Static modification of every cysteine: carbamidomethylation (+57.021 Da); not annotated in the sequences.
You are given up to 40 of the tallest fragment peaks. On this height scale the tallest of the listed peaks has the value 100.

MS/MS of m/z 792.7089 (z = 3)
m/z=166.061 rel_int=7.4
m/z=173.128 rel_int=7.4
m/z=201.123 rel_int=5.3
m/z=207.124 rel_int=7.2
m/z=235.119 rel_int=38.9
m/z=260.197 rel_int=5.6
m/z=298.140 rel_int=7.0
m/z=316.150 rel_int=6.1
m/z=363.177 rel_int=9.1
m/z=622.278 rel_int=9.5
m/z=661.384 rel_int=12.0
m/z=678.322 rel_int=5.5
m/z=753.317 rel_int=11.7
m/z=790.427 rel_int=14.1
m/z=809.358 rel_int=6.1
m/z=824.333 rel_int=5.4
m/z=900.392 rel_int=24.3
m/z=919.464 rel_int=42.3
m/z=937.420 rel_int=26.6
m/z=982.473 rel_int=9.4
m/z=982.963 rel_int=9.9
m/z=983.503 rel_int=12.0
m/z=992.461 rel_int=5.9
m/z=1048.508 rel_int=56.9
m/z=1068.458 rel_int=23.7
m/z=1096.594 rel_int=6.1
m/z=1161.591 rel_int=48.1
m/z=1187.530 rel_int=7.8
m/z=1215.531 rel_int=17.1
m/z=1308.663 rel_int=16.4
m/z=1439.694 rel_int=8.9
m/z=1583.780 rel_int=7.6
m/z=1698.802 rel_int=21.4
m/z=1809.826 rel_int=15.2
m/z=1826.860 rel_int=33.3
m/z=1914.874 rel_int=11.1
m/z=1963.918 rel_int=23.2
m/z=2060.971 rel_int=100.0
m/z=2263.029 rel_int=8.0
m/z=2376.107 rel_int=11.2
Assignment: ISDPHQMQMFLEEENRMLK 99%
Error: -1.0 ppm
Source protein: Archaeal thermosome (ths5, A0A060HJE7)
Taxon: Nitrososphaera viennensis
Residues the ladder does not order: N15-M17, L18-K19
Peak assignments:
ion	m/z
a2	173.128
b2	201.123
internal-PH-CO	207.124
internal-PH	235.119
y2	260.197
b3-H2O	298.140
b3	316.150
internal-PHQ	363.177
internal-PHQMQ	622.278
y5	661.384
b6	678.322
internal-PHQMQM	753.317
y6	790.427
b7	809.358
y7	919.464
b8	937.420
y8	1048.508
b9	1068.458
y9	1161.591
a10	1187.530
b10	1215.531
y10	1308.663
y11	1439.694
y13	1698.802
y14-NH3	1809.826
y14	1826.860
y15	1963.918
y16	2060.971
y18	2263.029
parent	2376.107

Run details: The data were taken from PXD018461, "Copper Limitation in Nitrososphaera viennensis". Organism of origin: Nitrososphaera viennensis EN76. Conditions of this sample: strain: EN76; material: cells; treatment: copper limitation (TETA chelator); time: 13 days; extract: TRIzol protein extract. The protease used was trypsin. The peptides were measured on Q Exactive Plus. The peak lists were processed by MaxQuant, which moves fragments of known charge to their 1+ m/z.